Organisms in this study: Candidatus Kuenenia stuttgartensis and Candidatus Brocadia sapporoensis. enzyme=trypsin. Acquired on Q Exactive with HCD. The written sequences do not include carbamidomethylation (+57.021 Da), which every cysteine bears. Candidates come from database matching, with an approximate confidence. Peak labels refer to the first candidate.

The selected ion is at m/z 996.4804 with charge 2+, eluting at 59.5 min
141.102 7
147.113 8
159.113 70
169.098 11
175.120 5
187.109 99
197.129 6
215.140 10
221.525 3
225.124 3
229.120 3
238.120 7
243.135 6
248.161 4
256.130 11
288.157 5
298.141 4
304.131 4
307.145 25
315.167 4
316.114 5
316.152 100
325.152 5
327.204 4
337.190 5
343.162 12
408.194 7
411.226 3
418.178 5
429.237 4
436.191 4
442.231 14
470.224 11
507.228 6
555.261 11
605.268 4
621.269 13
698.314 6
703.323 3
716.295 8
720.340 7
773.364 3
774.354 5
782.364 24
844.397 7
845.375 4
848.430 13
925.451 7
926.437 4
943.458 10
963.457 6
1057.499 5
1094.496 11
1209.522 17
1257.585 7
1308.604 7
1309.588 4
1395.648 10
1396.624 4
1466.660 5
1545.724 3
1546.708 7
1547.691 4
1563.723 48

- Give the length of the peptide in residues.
  It has 18 residues.

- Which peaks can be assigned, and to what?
  147.113 [y1+], 307.145 [y2+], 436.191 [y3+], 507.228 [y4+], 621.269 [y5+], 720.340 [y6+], 848.430 [y7+], 963.457 [y8+], 1094.496 [y9+], 1209.522 [y10+], 605.268 [y10++], 1308.604 [y11+], 1395.648 [y12+], 698.314 [y12++], 1466.660 [y13+], 1563.723 [y14+], 782.364 [y14++], 187.109 [b2+], 316.152 [b3+], 429.237 [b4+], 418.178 [y3-H2O+], 1545.724 [y14-H2O+], 1546.708 [y14-NH3+], 773.364 [y14-H2O++], 169.098 [b2-H2O+], 298.141 [b3-H2O+], 411.226 [b4-H2O+], 159.113 [a2+], 288.157 [a3+], 215.140 [int(EL-CO)], 225.124 [int(EL-H2O)], 229.120 [int(VE)], 238.120 [int(PAS-H2O)], 243.135 [int(EL)], 256.130 [int(PAS)], 470.224 [int(PASVD)]

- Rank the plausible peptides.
  * SVELPASVDMDKVNAECK - almost certain

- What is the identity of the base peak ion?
  m/z 316.152 represents b3+, namely the first 3 residues (SVE), charge 1+.

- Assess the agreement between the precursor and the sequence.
  With a calculated m/z of 996.4743, the error comes to +6.2 ppm.

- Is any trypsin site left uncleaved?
  Uncut after K12; total 1.